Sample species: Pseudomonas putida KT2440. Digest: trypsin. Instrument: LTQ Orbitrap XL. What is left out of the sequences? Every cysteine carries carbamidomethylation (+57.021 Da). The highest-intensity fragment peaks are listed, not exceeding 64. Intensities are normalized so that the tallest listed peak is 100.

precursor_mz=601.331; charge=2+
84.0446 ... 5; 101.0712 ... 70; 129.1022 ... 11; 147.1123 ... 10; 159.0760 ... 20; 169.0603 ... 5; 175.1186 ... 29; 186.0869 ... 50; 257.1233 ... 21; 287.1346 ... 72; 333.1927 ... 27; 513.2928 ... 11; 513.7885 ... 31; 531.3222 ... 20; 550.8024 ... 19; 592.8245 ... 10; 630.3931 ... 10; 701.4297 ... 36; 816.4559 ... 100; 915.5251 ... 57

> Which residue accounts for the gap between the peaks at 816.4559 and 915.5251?
The peaks are 99.0692 apart, matching valine (V) with residue mass 99.0684.

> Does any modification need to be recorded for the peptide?
No, none.

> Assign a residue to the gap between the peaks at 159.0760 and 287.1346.
Spacing 128.0586 -> glutamine (Q), residue mass 128.0586.

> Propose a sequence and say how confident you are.
1) TGQVDAVKVER [very strong]

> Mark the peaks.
{"y1 +R": 175.1186, "y4 +KVE": 531.3222, "y5 +V": 630.3931, "y6 +A": 701.4297, "y7 +D": 816.4559, "y8 +V": 915.5251, "y10^2 +GQ": 550.8024, "b2 +TG": 159.0760, "b3 +Q": 287.1346, "y9-18^2": 513.2928, "internal GQ": 186.0869, "imm E-18": 84.0446, "imm Q": 101.0712}

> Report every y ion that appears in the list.
y1, y4, y5, y6, y7, y8 and y10.

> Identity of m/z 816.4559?
You are looking at y7 at m/z 816.4559, which corresponds to the last 7 residues (DAVKVER), charge 1+.